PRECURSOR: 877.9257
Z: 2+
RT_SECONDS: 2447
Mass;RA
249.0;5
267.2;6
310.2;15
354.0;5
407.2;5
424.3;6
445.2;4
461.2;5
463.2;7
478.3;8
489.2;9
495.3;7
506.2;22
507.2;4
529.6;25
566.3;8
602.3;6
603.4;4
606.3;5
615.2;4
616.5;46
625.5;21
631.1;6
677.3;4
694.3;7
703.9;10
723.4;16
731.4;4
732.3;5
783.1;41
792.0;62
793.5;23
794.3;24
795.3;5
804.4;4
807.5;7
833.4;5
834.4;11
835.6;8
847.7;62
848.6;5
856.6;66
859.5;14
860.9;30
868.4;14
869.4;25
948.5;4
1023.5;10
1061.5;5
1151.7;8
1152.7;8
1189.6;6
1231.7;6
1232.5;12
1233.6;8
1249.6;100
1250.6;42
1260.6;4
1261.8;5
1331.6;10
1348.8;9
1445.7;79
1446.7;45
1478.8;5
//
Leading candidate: [Carbamyl]-EHPVPESEIQAAYNK
Chance of being right: 90%
Also possible: none
Modified residues: carbamylation on the N-terminus
Chemical formula: C76H115N21O27
Bond coverage: 10 of 14
Source protein: peptidylprolyl isomerase (BAE30_05410, A0A1E7YXN6)
Species: Acidithiobacillus caldus
Neutral mass: 1753.837 Da
Order not shown by the fragments: P5-E6, S7-E8, Y13-K15
Peak identities:
310.2 → b2
424.3 → y3
478.3 → a4 or y4-NH3
489.2 → b4-NH3
495.3 → y4
506.2 → b4
507.2 → b4 iso1
566.3 → y5
616.5 → y11-H2O^2+
625.5 → y11^2+
677.3 → y6-NH3
694.3 → y6
723.4 → y13^2+
732.3 → b6
783.1 → y14-H2O^2+
792.0 → y14^2+
807.5 → y7
948.5 → b8
1023.5 → y9
1061.5 → b9
1189.6 → b10
1231.7 → y11-H2O
1232.5 → y11-NH3 or a11
1249.6 → y11
1250.6 → y11 iso1
1260.6 → b11
1331.6 → b12
1348.8 → y12
1445.7 → y13
1446.7 → y13 iso1

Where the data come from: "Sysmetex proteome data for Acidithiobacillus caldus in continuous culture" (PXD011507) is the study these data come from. The sample under study is from Acidithiobacillus caldus. Acetone-precipitated proteins dissolved in urea/thiourea, reduced with DTT, alkylated with iodoacetamide, digested with LysC then trypsin, desalted on STAGE tips; nano-LC with a 180 min gradient, Orbitrap MS/MS, positive mode, data-dependent acquisition. Recorded for this sample: strain: DSM 8584; genome: GCF_000175575.2; setting: axenic continuous culture, 38 °C; medium: Mackintosh basal salt medium with 5 mM potassium tetrathionate, pH 2.0. The proteins had been digested by trypsin. Spectra were recorded on LTQ Orbitrap Elite using CID fragmentation. Fragment tolerance: 0.5 m/z.